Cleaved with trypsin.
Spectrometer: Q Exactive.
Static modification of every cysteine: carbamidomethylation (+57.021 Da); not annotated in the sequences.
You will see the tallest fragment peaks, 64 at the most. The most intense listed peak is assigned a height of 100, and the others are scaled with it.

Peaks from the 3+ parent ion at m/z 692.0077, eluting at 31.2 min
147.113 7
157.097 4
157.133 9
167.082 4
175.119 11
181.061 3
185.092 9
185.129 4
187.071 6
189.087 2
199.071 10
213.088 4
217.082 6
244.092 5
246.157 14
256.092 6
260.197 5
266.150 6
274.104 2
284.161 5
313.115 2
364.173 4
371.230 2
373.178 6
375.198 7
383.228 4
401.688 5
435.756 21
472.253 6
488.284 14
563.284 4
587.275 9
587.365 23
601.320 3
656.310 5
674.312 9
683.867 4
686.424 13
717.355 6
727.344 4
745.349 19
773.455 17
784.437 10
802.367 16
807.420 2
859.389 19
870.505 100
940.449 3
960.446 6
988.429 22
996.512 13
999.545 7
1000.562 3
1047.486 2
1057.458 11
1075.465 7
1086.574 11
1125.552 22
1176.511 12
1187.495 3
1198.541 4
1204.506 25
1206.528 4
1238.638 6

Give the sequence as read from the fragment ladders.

From precursor m/z 692.0077 and charge 3+, the neutral mass comes to 2073.001 Da.

In the y series, reading runs from the C-terminus and begins at water plus a proton (19.018):
y1 175.119: +156.101 = R
y2 246.157: +71.038 = A
y3 375.198: +129.041 = E
y4 488.284: +113.086 = L/I
y6 686.424: +198.140 = tentatively V + V
y7 773.455: +87.031 = S
y8 870.505: +97.050 = P
y9 999.545: +129.040 = E
y10 1086.574: +87.029 = S
Last y ion to whole peptide (MH+): 987.43 = a stretch of undetermined residues

Take a proton (1.007) as the start and read the b series from the N-terminus:
b? 373.178: +372.171 = tentatively W + W
b? 472.253: +99.075 = V
b? 587.275: +115.022 = D
b? 674.312: +87.037 = S
b? 745.349: +71.037 = A
b? 802.367: +57.018 = G
b? 859.389: +57.022 = G
b? 988.429: +129.040 = E
b? 1075.465: +87.036 = S
b? 1204.506: +129.041 = E

Combined: <gap 372.171>VDSAGGESEPS<gap 198.140>LEAR. These steps give only the mass of each gap. L = Leu or Ile.

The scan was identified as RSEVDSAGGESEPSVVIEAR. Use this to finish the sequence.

RSE weighs 372.176, for the gap of 372.171.
VV weighs 198.137, for the gap of 198.140.
Calculated mass 2072.997 Da; observed 2073.001 Da.

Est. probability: 99%
Labelled peaks: 157.097 internal PS-CO; 167.082 internal PS-H2O; 175.119 y1; 185.092 internal PS; 187.071 internal GE; 189.087 internal SE-CO; 199.071 internal SE-H2O; 217.082 internal SE; 244.092 internal GGE; 246.157 y2; 256.092 internal DSA-H2O; 266.150 internal PSV-H2O; 274.104 internal DSA; 284.161 internal PSV; 364.173 b7-H2O++; 373.178 b3; 375.198 y3; 383.228 internal PSVV; 401.688 b8++; 435.756 y8++; 472.253 b4; 488.284 y4; 587.275 b5; 656.310 b6-H2O; 674.312 b6; 686.424 y6; 717.355 a7; 727.344 b7-H2O; 745.349 b7; 773.455 y7; 802.367 b8; 859.389 b9; 870.505 y8; 988.429 b10; 999.545 y9; 1057.458 b11-H2O; 1075.465 b11; 1086.574 y10; 1176.511 a12; 1187.495 b12-NH3; 1204.506 b12